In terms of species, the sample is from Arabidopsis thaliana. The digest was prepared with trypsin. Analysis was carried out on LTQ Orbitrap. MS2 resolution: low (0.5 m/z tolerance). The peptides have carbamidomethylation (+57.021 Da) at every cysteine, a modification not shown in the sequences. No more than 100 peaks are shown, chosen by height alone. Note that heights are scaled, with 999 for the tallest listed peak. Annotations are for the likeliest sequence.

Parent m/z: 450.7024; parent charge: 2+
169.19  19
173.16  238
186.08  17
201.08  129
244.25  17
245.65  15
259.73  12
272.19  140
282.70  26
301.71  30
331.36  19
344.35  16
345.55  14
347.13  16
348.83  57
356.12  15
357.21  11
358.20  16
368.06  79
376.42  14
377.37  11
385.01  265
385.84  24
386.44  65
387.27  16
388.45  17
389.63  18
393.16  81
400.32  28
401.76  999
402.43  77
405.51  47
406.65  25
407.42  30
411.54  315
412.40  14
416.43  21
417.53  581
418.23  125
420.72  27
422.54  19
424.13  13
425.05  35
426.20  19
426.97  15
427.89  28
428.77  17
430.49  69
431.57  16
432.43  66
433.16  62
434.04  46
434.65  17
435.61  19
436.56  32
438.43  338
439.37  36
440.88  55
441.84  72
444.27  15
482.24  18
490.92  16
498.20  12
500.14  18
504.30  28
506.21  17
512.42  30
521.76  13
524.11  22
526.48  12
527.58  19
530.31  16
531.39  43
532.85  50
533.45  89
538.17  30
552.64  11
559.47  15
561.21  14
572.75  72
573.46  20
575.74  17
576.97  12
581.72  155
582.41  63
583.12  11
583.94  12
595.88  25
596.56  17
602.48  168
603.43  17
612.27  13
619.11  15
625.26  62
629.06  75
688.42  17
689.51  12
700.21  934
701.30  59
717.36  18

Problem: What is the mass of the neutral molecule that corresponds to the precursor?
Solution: First m/z − 1.00728, then × 2: 899.390 Da.

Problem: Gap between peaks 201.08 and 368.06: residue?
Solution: The separation is 166.98, consistent with serine (S) with phosphorylation at residue mass 167.00.

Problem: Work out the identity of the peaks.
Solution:
- y2 +PR, 272.19
- y4 +FN, 533.45
- y5 +S[Phospho], 700.21
- b2 +SI, 201.08
- b3 +S[Phospho], 368.06
- b5 +FN, 629.06
- y5-H3PO4, 602.48
- b5-H3PO4, 531.39
- a2, 173.16
- parent-H3PO4++, 401.76
- y5-H3PO4 isotope, 603.43
- y5 isotope, 701.30

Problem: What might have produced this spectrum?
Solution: SIS[Phospho]FNPR
Reliability: highly likely

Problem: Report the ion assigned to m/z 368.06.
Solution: The peak at m/z 368.06 is b3: the first 3 residues (SIS), charge 1+.

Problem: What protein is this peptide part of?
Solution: Metal tolerance protein C2 (MTPC2, Q6ICY4), residues 4 to 10 (not unique: other genes encoding it, 4).